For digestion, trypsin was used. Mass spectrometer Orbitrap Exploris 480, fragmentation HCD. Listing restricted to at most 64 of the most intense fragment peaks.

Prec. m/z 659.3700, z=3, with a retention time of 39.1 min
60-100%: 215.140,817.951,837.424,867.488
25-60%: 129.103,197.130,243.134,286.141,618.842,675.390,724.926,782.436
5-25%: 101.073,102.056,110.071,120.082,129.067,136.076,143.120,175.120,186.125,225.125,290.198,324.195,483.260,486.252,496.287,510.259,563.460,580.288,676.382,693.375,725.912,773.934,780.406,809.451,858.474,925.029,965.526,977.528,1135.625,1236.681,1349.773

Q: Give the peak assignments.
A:
y1 +R	175.120
y5	580.288
y6 +L	693.375
y7 +S	780.406
y8 +G	837.424
y9 +K	965.526
y9++	483.260
y11 +GL	1135.625
y12 +T	1236.681
y12++	618.842
y13 +L	1349.773
y13++	675.390
y14++ +V	724.926
y15++ +D	782.436
y16++ +A	817.951
y17++ +V	867.488
b2 +EI	243.134
y15-NH3++	773.934
y16-NH3++	809.451
y17-H2O++	858.474
b2-H2O	225.125
b3-H2O	324.195
b5-H2O	510.259
a1	102.056
a2	215.140
int. KG	186.125
int. VAD	286.141
imm Y	136.076

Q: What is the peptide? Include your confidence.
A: EIVADVLTGLKGSLGNYAR
Match confidence: 99%
Alternatives: none